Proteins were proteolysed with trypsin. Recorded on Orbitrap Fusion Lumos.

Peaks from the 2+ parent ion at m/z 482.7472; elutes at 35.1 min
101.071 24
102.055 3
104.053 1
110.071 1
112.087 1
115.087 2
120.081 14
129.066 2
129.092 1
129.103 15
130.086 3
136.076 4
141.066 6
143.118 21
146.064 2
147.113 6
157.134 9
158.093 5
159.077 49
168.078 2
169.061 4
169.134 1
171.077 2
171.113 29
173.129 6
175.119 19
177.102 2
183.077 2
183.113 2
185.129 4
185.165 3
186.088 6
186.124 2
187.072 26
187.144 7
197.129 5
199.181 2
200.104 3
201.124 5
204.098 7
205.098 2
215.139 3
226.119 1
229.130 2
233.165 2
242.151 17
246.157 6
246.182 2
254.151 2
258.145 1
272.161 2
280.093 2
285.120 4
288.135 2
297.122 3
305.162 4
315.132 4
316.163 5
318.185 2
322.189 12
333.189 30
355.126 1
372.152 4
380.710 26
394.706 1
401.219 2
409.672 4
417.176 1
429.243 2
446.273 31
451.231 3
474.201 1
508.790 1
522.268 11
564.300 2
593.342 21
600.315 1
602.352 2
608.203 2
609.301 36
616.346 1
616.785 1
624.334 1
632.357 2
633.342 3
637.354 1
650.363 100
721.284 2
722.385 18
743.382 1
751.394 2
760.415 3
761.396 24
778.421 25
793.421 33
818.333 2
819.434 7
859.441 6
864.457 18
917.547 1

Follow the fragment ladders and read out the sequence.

For precursor m/z 482.7472 and charge 2+: neutral mass 963.480 Da.

y series, reading in from the C-terminus, initial value water plus a proton (19.018):
y1 175.119: +156.101 = R
y2 246.157: +71.038 = A
y3 333.189: +87.032 = S
y4 446.273: +113.084 = L/I
y5 593.342: +147.069 = F
y6 650.363: +57.021 = G
y7 778.421: +128.058 = Q
From the last y ion up to MH+: 186.07 = a gap consistent with W, or A + D, or E + G

b series, read from the N-terminus, beginning at a proton (1.007):
b? 187.072: +186.065 = a gap consistent with W, or A + D, or E + G
b? 315.132: +128.060 = Q
b? 372.152: +57.020 = G

Combined: [186.065 Da]QGFLSAR. These steps give only the mass of each gap. L is written for L/I.

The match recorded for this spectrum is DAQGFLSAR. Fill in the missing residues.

186.065 = DA (calculated 186.064)
Its calculated mass is 963.477 Da, and the precursor gives 963.480.

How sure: very high
Explained peaks:
101.071 → imm(Q)
112.087 → imm(R-NH3)
120.081 → imm(F)
158.093 → y1-NH3
159.077 → a2
169.061 → b2-H2O
173.129 → int(LS-CO)
175.119 → y1
177.102 → int(GF-CO)
183.113 → int(LS-H2O)
186.088 → int(QG)
187.072 → b2
200.104 → int(AQ)
201.124 → int(LS)
205.098 → int(GF)
229.130 → y2-NH3
246.157 → y2
254.151 → int(LSA-H2O)
272.161 → int(LSA)
297.122 → b3-H2O
315.132 → b3
316.163 → y3-NH3
318.185 → int(GFL)
333.189 → y3
355.126 → b4-NH3
372.152 → b4
380.710 → y7-H2O^2
429.243 → y4-NH3
446.273 → y4
593.342 → y5
632.357 → y6-H2O
633.342 → y6-NH3
650.363 → y6
760.415 → y7-H2O
761.396 → y7-NH3
778.421 → y7